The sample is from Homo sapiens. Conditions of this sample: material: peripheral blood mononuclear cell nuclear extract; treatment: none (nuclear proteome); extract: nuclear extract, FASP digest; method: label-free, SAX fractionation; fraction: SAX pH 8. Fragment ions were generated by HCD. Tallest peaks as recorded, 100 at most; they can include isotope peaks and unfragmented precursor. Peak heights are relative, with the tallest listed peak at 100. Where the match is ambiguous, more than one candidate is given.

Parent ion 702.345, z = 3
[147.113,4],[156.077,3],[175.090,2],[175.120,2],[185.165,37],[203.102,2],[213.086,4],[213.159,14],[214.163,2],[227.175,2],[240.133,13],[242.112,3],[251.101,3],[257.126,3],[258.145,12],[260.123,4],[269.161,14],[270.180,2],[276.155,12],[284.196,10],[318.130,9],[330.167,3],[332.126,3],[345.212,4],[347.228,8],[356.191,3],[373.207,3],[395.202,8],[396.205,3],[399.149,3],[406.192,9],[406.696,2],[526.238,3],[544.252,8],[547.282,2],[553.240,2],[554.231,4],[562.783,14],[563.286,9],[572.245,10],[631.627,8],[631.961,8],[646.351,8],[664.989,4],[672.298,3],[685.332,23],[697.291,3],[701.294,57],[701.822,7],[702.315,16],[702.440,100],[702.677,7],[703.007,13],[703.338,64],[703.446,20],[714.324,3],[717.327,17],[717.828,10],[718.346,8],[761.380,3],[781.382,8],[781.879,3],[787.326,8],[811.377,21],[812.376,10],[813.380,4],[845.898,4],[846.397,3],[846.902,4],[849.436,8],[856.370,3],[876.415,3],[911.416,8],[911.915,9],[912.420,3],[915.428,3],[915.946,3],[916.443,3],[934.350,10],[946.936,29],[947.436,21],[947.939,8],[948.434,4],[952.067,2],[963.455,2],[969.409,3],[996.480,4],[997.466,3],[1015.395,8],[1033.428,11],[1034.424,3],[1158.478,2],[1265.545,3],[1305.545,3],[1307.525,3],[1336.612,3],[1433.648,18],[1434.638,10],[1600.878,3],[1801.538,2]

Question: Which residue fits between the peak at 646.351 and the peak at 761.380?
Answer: A gap of 115.029 fits aspartate (D), residue mass 115.027.

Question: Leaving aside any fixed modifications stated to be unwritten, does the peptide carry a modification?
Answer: Nope.

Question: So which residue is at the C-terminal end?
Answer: K = lysine.

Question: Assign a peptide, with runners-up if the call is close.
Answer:
- LVAMEKPASTNSDDVRDEK | confident, 99%

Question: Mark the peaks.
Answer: y1 (147.113); a2 (185.165); b2 (213.159); b2 isotope (214.163); int AST-H2O (242.112); y2-H2O (258.145); int AST (260.123); y2 (276.155); b3 (284.196); int AME (332.126); y4 (547.282); b11-H2O(2+) (562.783); b11-H2O(2+) isotope (563.286); y17(3+) (631.627); y17(3+) isotope (631.961); y5 (646.351); y13(2+) (717.327); y13(2+) isotope (717.828); y6 (761.380); y14(2+) (781.382); y14(2+) isotope (781.879); y15(2+) (845.898); y15(2+) isotope (846.397); y15(2+) 2nd isotope (846.902); y7 (876.415); y16(2+) (911.416); y16(2+) isotope (911.915); y16(2+) 2nd isotope (912.420); b17(2+) (915.428); y17(2+) (946.936); y17(2+) isotope (947.436); y17(2+) 2nd isotope (947.939); y17(2+) 3rd isotope (948.434); y18(2+) (996.480); y11 (1265.545); y12 (1336.612); y13 (1433.648)